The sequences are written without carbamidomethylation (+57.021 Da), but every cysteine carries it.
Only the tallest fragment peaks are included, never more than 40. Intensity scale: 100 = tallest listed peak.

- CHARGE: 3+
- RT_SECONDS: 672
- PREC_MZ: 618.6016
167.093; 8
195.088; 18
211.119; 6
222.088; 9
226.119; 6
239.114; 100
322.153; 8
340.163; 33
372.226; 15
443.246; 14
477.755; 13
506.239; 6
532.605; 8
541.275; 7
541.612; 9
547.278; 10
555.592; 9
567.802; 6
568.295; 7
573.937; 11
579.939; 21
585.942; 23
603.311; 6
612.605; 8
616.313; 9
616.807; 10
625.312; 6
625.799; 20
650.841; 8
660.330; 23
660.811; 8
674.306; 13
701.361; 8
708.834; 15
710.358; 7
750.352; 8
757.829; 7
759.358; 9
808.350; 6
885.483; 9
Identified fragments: {"y(3) +PQK": 372.23, "y(6) +SNS": 660.33, "y(8) +PK": 885.48, "y(8)(2+)": 443.25, "y(11)(2+) +PTS[Phospho]": 625.80, "y(13)(2+) +PS[Phospho]": 757.83, "y(14)(2+) +T": 808.35, "b(2) +TH": 239.11, "b(3) +T": 340.16, "y(9)-H3PO4(2+)": 477.76, "y(13)-H3PO4(2+)": 708.83, "y(14)-H3PO4(2+)": 759.36, "b(3)-H2O": 322.15, "b(5)-H3PO4": 506.24, "a(2)": 211.12, "prec-H3PO4(3+)": 585.94, "prec-H2O(3+)": 612.61, "internal PQ": 226.12}
Proposed peptides: {"THTPS[Phospho]PTS[Phospho]PKSNSPQK": "90%"}
Mods: phosphorylation on S5 and phosphorylation on S8; Precursor mass error: +3.9 ppm; Matched intensity: 61%; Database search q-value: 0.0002; Residues whose order the peaks leave open: T1-H2, P4-S5, P6-S8, P9-K10, S11-S13, P14-K16

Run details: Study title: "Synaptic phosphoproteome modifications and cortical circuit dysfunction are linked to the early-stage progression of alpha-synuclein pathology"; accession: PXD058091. The sample is from Mus musculus. Sample conditions: strain: C57; material: sensorimotor cortex homogenate; treatment: monomeric alpha-synuclein (control); time: 3 months post-injection; extract: phosphopeptide enrichment (PolyMAC). Enzyme used for proteolysis: trypsin. Fragmentation by HCD; spectra measured on Orbitrap Fusion Lumos.